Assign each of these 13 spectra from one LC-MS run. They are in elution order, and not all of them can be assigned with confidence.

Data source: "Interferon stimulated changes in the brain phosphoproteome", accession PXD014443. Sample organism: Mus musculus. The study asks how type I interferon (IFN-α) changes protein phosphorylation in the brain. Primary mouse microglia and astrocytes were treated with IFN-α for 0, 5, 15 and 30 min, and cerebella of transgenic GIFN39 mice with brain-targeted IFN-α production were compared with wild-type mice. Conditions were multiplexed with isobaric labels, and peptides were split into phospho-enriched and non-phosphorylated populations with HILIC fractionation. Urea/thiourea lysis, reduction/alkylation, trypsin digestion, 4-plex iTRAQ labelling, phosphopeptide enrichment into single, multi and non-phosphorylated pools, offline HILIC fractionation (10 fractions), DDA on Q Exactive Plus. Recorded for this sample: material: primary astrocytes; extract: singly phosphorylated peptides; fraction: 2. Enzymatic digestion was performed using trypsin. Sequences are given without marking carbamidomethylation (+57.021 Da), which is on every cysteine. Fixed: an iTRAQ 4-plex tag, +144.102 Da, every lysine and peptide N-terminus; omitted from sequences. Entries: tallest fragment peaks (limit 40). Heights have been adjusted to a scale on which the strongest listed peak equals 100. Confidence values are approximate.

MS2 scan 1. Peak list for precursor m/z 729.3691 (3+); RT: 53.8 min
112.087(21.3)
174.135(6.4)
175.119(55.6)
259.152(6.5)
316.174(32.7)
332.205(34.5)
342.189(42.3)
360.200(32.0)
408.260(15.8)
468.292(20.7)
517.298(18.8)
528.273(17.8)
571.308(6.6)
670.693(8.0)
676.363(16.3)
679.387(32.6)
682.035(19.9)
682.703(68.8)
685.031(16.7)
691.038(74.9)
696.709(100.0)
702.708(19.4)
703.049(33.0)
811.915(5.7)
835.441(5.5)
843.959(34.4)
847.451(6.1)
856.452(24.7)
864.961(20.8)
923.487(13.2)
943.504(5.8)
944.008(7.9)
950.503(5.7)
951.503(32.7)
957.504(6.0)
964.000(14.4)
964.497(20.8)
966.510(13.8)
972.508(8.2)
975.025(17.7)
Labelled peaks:
  175.119 y(1) +R
  468.292 y(4) +PPV
  679.387 y(6) +PN
  517.298 y(9)++ +PTR
  259.152 b(2) +GG
  360.200 b(3) +T
  864.961 y(17)-H3PO4++
  944.008 y(19)-H3PO4++
  342.189 b(3)-H2O
  528.273 b(11)-H3PO4++
  957.504 b(19)-H3PO4++
  174.135 a(1)
  332.205 a(3)
  696.709 prec-H3PO4+++
  112.087 immonium R-NH3
Candidate sequences: {"GGTPAGSTRGS(ph)PTRPNPPVR": "70%", "GGT(ph)PAGSTRGSPTRPNPPVR": "10%", "GGTPAGS(ph)TRGSPTRPNPPVR": "5%"}
Localization is not certain.
Species: Mus musculus

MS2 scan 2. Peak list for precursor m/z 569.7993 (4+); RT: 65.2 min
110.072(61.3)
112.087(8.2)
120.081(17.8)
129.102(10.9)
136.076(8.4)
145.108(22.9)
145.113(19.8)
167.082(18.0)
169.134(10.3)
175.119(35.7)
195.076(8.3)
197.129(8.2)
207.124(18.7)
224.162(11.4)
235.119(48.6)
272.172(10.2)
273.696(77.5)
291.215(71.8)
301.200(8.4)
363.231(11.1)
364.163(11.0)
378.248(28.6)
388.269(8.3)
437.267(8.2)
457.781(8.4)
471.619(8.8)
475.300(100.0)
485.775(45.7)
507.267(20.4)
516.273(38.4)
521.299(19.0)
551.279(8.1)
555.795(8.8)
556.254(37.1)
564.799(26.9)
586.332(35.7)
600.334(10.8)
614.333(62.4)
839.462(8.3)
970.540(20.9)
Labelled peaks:
  291.215 y(1) +K
  378.248 y(2) +S
  475.300 y(3) +P
  586.332 y(4)-H2O
  516.273 b(8)-H3PO4++
  556.254 b(8)-H2O++
  564.799 b(9)-H3PO4++
  614.333 b(10)-H3PO4++
  169.134 internal-PV-CO
  197.129 internal-PV
  207.124 internal-PH-CO
  235.119 internal-PH
  364.163 internal-PHE
  110.072 immonium H
  145.108 cleaved tag
Candidate sequences: {"ANSKSEGS(ph)PVLPHEPSK": "65%", "ANSKS(ph)EGSPVLPHEPSK": "10%", "ANS(ph)KSEGSPVLPHEPSK": "10%"}
Localization is not certain.
Species: Mus musculus

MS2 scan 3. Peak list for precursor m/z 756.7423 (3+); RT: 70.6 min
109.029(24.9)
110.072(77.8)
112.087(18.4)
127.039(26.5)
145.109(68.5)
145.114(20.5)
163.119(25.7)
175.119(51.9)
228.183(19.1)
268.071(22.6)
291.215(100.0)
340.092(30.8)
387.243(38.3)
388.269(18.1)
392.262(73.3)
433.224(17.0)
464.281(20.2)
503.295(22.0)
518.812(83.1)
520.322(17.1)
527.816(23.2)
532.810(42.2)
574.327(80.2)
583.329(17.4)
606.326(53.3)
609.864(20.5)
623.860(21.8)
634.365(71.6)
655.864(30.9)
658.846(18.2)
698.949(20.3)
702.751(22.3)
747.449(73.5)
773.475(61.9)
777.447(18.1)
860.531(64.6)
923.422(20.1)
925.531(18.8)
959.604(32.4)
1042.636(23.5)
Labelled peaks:
  291.215 y(1) +K
  392.262 y(2) +T
  520.322 y(3) +Q
  634.365 y(4) +N
  747.449 y(5) +L
  860.531 y(6) +I
  959.604 y(7) +V
  503.295 y(3)-NH3
  1042.636 y(8)-CH4SO
  773.475 b(5)-H3PO4
  387.243 b(5)-H3PO4++
  464.281 b(7)-H3PO4++
  532.810 b(8)-H3PO4++
  606.326 b(9)-H3PO4++
  655.864 b(10)-H3PO4++
  110.072 immonium H
  145.109 cleaved tag
Candidate sequences: {"ISSKS(ph)PGHM(ox)VILNQTK": "75%", "IS(ph)SKSPGHM(ox)VILNQTK": "10%", "ISS(ph)KSPGHM(ox)VILNQTK": "10%"}
Localization is not certain.
Species: Mus musculus

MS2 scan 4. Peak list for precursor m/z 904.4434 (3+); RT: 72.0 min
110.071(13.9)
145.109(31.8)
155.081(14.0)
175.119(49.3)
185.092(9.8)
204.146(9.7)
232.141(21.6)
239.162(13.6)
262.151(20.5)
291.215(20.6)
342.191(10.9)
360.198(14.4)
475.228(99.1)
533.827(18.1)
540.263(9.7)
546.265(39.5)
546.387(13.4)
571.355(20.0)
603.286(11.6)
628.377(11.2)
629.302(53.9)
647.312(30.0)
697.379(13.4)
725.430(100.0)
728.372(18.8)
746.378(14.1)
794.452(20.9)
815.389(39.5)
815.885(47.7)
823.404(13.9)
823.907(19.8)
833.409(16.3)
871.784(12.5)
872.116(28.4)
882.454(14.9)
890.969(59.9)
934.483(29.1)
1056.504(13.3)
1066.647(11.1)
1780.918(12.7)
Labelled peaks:
  175.119 y(1) +R
  262.151 y(2) +S
  571.355 y(5) +PIV
  628.377 y(6) +G
  725.430 y(7) +P
  232.141 b(1) +S
  360.198 b(2) +Q
  475.228 b(3) +D
  546.265 b(4) +A
  647.312 b(5) +T
  746.378 b(6) +V
  833.409 b(7) +S
  794.452 y(8)-H3PO4
  1066.647 y(9)-H3PO4
  533.827 y(9)-H3PO4++
  1780.918 y(16)-H3PO4
  890.969 y(16)-H3PO4++
  934.483 y(17)-H3PO4++
  342.191 b(2)-H2O
  629.302 b(5)-H2O
  728.372 b(6)-H2O
  1056.504 b(10)-H2O
  204.146 a(1)
  871.784 prec-H3PO4+++
  155.081 internal-PG
  185.092 internal-SP
  145.109 cleaved tag
  872.116 prec-H3PO4+++ 13C
Candidate sequences: {"SQDATVSPGSEQSEKS(ph)PGPIVSR": "99%"}
Error: +1.1 ppm; Species: Mus musculus

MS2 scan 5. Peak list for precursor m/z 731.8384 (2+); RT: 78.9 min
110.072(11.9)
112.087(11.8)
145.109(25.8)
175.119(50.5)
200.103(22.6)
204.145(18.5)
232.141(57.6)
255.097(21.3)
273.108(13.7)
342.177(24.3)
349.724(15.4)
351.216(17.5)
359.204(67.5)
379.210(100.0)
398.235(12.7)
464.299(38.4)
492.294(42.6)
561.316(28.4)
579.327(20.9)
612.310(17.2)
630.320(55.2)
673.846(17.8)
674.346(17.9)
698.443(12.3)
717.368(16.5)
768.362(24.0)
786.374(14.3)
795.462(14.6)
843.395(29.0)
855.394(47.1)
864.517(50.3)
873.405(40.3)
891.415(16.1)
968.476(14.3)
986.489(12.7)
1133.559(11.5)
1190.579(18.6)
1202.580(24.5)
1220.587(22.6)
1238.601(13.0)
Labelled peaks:
  175.119 y(1) +R
  359.204 y(3) +PS
  630.320 y(6) +PSS
  232.141 b(1) +S
  379.210 b(2) +F
  492.294 b(3) +I
  579.327 b(4) +S
  342.177 y(3)-NH3
  612.310 y(6)-H2O
  786.374 y(8)-H3PO4
  873.405 y(9)-H3PO4
  986.489 y(10)-H3PO4
  1133.559 y(11)-H3PO4
  561.316 b(4)-H2O
  1190.579 b(11)-H3PO4
  204.145 a(1)
  351.216 a(2)
  464.299 a(3)
  112.087 immonium R-NH3
  145.109 cleaved tag
Candidate sequences: {"SFISSS(ph)PSSPSR": "90%", "SFISS(ph)SPSSPSR": "5%"}
Localization is not certain.
Error: -0.0 ppm; Species: Mus musculus

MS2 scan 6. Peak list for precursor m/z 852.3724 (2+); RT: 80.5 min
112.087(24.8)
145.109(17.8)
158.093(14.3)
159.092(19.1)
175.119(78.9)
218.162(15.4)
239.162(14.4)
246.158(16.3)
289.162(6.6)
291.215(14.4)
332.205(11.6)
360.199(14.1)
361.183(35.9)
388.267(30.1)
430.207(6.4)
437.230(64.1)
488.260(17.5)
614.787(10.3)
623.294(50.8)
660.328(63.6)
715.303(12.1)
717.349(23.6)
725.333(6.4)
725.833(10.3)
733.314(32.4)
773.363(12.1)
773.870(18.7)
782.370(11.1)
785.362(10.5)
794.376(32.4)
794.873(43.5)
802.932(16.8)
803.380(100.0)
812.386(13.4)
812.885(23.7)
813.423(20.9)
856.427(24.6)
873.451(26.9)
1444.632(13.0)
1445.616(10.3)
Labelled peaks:
  175.119 y(1) +R
  660.328 y(5)
  873.451 y(7) +GR
  437.230 y(7)++
  246.158 b(1) +T
  361.183 b(2) +D
  158.093 y(1)-NH3
  856.427 y(7)-NH3
  623.294 y(11)-H3PO4++
  430.207 b(3)-H3PO4
  733.314 b(6)-H3PO4
  218.162 a(1)
  803.380 prec-H3PO4++
  112.087 immonium R-NH3
  159.092 immonium W
  145.109 cleaved tag
Candidate sequences: {"TDS(ph)TSDGRPAWMR": "65%", "TDST(ph)SDGRPAWMR": "20%", "TDSTS(ph)DGRPAWMR": "15%"}
Localization is not certain.
Species: Mus musculus

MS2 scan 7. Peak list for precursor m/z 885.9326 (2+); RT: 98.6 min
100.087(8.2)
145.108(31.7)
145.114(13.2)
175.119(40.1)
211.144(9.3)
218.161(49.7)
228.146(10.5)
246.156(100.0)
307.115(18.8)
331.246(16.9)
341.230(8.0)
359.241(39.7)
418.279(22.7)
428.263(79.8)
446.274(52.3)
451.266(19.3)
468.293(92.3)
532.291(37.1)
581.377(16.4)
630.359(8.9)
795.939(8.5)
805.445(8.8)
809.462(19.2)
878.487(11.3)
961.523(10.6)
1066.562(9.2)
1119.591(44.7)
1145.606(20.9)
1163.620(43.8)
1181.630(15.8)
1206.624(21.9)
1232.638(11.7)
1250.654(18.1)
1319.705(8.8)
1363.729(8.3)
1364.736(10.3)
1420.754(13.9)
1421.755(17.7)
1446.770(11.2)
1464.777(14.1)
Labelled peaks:
  175.119 y(1) +R
  532.291 y(4) +PLM(ox)
  246.156 b(1) +T
  359.241 b(2) +I
  446.274 b(3) +S
  630.359 b(5) +PS
  468.293 y(4)-CH4SO
  581.377 y(5)-CH4SO
  809.462 y(7)-CH4SO
  341.230 b(2)-H2O
  428.263 b(3)-H2O
  218.161 a(1)
  331.246 a(2)
  418.279 a(3)
  211.144 internal-IP
  145.108 cleaved tag
Candidate sequences: {"TISPSTS(ph)NNIPLM(ox)R": "50%", "TISPST(ph)SNNIPLM(ox)R": "35%"}
Localization is not certain.

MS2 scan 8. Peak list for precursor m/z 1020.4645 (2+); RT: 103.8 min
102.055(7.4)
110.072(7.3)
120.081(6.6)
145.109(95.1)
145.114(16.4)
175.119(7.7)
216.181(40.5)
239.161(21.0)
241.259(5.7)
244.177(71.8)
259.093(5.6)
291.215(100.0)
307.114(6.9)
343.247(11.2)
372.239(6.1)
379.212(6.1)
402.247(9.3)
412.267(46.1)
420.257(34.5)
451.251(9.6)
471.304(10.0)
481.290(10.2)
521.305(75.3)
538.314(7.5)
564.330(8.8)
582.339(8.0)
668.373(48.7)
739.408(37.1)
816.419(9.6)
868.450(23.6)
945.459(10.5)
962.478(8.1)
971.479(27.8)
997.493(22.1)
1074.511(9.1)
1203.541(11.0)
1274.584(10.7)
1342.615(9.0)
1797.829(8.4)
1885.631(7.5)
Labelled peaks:
  291.215 y(1) +K
  420.257 y(2) +E
  521.305 y(3) +T
  668.373 y(4) +F
  739.408 y(5) +A
  868.450 y(6) +E
  997.493 y(7) +E
  1342.615 y(10) +SEE
  244.177 b(1) +V
  343.247 b(2) +V
  402.247 y(2)-H2O
  412.267 b(3)-H3PO4
  816.419 b(7)-H3PO4
  945.459 b(8)-H3PO4
  1074.511 b(9)-H3PO4
  1203.541 b(10)-H3PO4
  1274.584 b(11)-H3PO4
  216.181 a(1)
  971.479 prec-H3PO4++
  259.093 internal-EE
  102.055 immonium E
  120.081 immonium F
  145.109 cleaved tag
Candidate sequences: {"VVS(ph)STSEEEEAFTEK": "95%"}
Error: -4.1 ppm; Species: Mus musculus

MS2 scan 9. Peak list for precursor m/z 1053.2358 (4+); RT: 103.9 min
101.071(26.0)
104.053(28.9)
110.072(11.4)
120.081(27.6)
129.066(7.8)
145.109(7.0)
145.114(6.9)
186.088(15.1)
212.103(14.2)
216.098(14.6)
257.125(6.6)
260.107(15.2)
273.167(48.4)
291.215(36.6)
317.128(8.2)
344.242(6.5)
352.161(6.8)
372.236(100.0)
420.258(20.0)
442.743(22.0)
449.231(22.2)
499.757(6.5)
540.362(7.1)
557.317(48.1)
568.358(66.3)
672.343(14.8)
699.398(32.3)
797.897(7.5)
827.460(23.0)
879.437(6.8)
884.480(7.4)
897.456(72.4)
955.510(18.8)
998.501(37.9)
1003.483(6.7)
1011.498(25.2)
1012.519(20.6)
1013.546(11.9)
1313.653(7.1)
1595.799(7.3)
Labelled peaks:
  291.215 y(1) +K
  420.258 y(2) +E
  557.317 y(3) +H
  672.343 y(4) +D
  897.456 y(6) +PQ
  449.231 y(6)++
  998.501 y(7) +T
  499.757 y(7)++
  797.897 y(13)++
  273.167 b(1) +Q
  372.236 b(2) +V
  568.358 b(4) +PV
  699.398 b(5) +M
  827.460 b(6) +Q
  884.480 b(7) +G
  955.510 b(8) +A
  879.437 y(6)-H2O
  1011.498 y(18)-H3PO4++
  344.242 a(2)
  540.362 a(4)
  129.066 internal-GA
  186.088 internal-QG
  212.103 internal-PGG
  216.098 internal-SQ
  257.125 internal-QGA
  260.107 internal-MQ
  317.128 internal-MQG
  101.071 immonium Q
  104.053 immonium M
  110.072 immonium H
  120.081 immonium F
  145.109 cleaved tag
Candidate sequences: {"QVPVMQGAGM(ox)QGASMQGGSQPGGFS(ph)PGQSQVTPQDHEK": "75%"}

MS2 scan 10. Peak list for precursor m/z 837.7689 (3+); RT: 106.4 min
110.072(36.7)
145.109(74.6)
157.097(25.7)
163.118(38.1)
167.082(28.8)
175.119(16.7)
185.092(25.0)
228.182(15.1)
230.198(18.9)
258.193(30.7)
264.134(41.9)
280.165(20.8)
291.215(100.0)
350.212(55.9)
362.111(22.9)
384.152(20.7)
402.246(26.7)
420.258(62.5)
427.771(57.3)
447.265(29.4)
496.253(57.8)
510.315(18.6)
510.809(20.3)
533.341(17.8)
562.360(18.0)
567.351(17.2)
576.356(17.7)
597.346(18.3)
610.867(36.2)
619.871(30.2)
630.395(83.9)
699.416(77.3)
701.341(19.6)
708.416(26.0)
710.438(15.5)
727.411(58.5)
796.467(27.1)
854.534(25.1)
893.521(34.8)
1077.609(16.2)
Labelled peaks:
  291.215 y(1) +K
  420.258 y(2) +E
  533.341 y(3) +I
  630.395 y(4) +P
  496.253 y(7)++ +PPS(ph)
  258.193 b(1) +L
  402.246 y(2)-H2O
  699.416 y(5)-H3PO4
  350.212 y(5)-H3PO4++
  796.467 y(6)-H3PO4
  893.521 y(7)-H3PO4
  447.265 y(7)-H3PO4++
  1077.609 y(9)-H3PO4
  854.534 b(6)-H3PO4
  427.771 b(6)-H3PO4++
  576.356 b(9)-H3PO4++
  619.871 b(10)-H3PO4++
  230.198 a(1)
  157.097 internal-SP-CO
  167.082 internal-SP-H2O
  185.092 internal-SP
  362.111 internal-PPS(ph)
  145.109 cleaved tag
Candidate sequences: {"LSPAKS(ph)PSLSPSPPS(ph)PIEK": "80%", "LS(ph)PAKSPSLSPSPPS(ph)PIEK": "20%"}
Localization is not certain.
Species: Mus musculus

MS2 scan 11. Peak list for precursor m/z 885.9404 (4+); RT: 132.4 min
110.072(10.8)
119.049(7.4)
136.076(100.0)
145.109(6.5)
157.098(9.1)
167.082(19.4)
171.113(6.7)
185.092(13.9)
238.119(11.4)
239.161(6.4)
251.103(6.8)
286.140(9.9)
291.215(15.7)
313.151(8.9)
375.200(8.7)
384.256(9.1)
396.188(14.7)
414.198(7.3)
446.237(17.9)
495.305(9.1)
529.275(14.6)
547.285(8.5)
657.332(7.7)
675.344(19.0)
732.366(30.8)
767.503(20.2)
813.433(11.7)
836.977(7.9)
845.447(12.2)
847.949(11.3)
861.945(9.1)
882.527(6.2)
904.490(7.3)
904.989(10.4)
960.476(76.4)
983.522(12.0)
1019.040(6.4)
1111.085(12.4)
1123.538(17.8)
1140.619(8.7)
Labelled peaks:
  291.215 y(1) +K
  495.305 y(3) +GF
  767.503 y(4) +K
  384.256 y(4)++
  882.527 y(5) +D
  1140.619 y(7) +EE
  813.433 y(12)++
  375.200 b(2) +TE
  446.237 b(3) +A
  547.285 b(4) +T
  675.344 b(5) +Q
  732.366 b(6) +G
  845.447 b(7) +L
  960.476 b(8) +D
  1123.538 b(9) +Y
  847.949 y(13)-H3PO4++
  904.490 y(14)-H3PO4++
  983.522 y(16)-H3PO4++
  1019.040 y(17)-H3PO4++
  1111.085 y(19)-H3PO4++
  529.275 b(4)-H2O
  657.332 b(5)-H2O
  157.098 internal-PS-CO
  167.082 internal-PS-H2O
  171.113 internal-GL
  185.092 internal-PS
  286.140 internal-GLD
  313.151 internal-PSAG
  414.198 internal-QGLD
  136.076 immonium Y
  145.109 cleaved tag
  904.989 y(14)-H3PO4++ 13C
Candidate sequences: {"TEATQGLDYVPSAGTIS(ph)PTSSLEEDKGFK": "95%"}
Error: +1.1 ppm; Species: Mus musculus

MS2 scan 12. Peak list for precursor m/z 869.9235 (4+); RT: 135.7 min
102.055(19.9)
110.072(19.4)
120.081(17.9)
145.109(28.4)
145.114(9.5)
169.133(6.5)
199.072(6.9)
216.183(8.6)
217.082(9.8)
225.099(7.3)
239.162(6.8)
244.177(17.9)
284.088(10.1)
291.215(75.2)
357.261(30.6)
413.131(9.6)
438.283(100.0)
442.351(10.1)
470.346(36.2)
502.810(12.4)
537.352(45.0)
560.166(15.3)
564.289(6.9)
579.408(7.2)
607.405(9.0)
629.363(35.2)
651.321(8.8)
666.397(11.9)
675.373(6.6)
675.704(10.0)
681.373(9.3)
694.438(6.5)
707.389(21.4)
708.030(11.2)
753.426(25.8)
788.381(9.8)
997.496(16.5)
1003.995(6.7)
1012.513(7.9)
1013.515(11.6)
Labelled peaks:
  291.215 y(1) +K
  438.283 y(2) +F
  537.352 y(3) +V
  666.397 y(4) +E
  753.426 y(5) +S
  997.496 y(7) +ED
  244.177 b(1) +V
  357.261 b(2) +L
  470.346 b(3) +L
  607.405 b(4) +H
  694.438 b(5) +S
  502.810 b(8)++ +PGR
  1012.513 y(16)-H3PO4++
  629.363 b(11)-H3PO4++
  216.183 a(1)
  442.351 a(3)
  579.408 a(4)
  199.072 internal-SE-H2O
  217.082 internal-SE
  225.099 internal-HS
  102.055 immonium E
  110.072 immonium H
  120.081 immonium F
  145.109 cleaved tag
Candidate sequences: {"VLLHSPGRPSS(ph)PRFS(ph)SLDLEEDSEVFK": "45%", "VLLHSPGRPSS(ph)PRFSS(ph)LDLEEDSEVFK": "45%"}
Localization is not certain.
Species: Mus musculus

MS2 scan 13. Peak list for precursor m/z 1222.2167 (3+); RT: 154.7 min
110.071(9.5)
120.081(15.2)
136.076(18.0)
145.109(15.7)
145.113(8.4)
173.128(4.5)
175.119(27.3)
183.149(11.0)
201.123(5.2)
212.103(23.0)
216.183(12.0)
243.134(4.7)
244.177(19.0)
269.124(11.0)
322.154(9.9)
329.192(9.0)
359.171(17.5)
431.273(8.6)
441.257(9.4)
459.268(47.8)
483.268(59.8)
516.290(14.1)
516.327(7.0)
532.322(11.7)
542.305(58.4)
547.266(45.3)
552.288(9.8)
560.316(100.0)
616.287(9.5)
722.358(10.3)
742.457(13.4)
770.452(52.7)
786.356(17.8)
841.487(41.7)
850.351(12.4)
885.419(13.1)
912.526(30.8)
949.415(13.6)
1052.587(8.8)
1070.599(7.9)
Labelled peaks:
  175.119 y(1) +R
  322.154 y(2) +M(ox)
  547.266 y(5) +PGA
  244.177 b(1) +V
  459.268 b(3) +SQ
  560.316 b(4) +T
  770.452 b(6) +PI
  841.487 b(7) +A
  912.526 b(8) +A
  1070.599 b(10) +GT
  329.192 y(3)-CH4SO
  483.268 y(5)-CH4SO
  616.287 y(6)-H3PO4
  850.351 y(8)-H3PO4
  441.257 b(3)-H2O
  542.305 b(4)-H2O
  1052.587 b(10)-H2O
  216.183 a(1)
  431.273 a(3)
  532.322 a(4)
  742.457 a(6)
  173.128 internal-SL-CO
  201.123 internal-SL
  212.103 internal-PN
  243.134 internal-LE
  269.124 internal-GPN
  359.171 internal-PNF
  120.081 immonium F
  136.076 immonium Y
  145.109 cleaved tag
Candidate sequences: {"VSQTPIAAGTGPNFSLSDLESSSYYSM(ox)S(ph)PGAM(ox)R": "85%"}
Error: +1.4 ppm; Species: Mus musculus